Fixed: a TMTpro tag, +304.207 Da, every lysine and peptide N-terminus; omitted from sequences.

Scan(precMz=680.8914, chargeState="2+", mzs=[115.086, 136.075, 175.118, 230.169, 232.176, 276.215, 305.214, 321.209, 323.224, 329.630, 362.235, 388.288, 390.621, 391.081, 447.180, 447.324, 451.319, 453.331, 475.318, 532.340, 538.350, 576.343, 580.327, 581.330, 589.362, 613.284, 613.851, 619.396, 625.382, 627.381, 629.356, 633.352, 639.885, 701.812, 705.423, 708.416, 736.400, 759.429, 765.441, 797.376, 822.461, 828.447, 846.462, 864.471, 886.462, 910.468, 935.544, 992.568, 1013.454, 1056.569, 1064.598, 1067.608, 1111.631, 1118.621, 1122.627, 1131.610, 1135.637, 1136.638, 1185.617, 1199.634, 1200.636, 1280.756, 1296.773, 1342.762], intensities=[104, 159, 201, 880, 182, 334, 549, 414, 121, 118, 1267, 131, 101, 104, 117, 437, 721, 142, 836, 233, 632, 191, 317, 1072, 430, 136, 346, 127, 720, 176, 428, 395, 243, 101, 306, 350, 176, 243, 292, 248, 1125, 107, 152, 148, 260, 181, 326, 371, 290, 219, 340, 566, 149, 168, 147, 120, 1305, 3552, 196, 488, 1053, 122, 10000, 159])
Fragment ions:
- 362.235: b1
- 822.461: y6-CH4SO
- 475.318: b2
- 451.319: y1
- 625.382: y3
- 538.350: y2
- 305.214: cleaved tag
- 447.324: a2
- 589.362: b4
- 708.416: y4-CH4SO
- 935.544: y7-CH4SO
- 765.441: y5-CH4SO
- 886.462: y6
- 759.429: b6-CH4SO
- 532.340: b3
- 910.468: b7
- 736.400: b5
- 846.462: b7-CH4SO
Possible peptides:
1. GLGGM[Oxidation]SSK | 99%
Calculated monoisotopic mass: 1359.7677 Da; Mass error: +0.4 ppm; Explained intensity: 25%; Source protein: Protein-arginine deiminase type-2 (Padi2, Q08642); Protein positions: 525-532; Species: Mus musculus; Order taken from the database: none

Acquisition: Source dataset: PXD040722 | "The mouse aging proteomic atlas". Source species: Mus musculus. Conditions of this sample: strain: C57BL/6J; genotype: wild type; mixed in run: ages 6, 15, 24 and 30 months. Digestion: trypsin. Spectra from Orbitrap Fusion Lumos.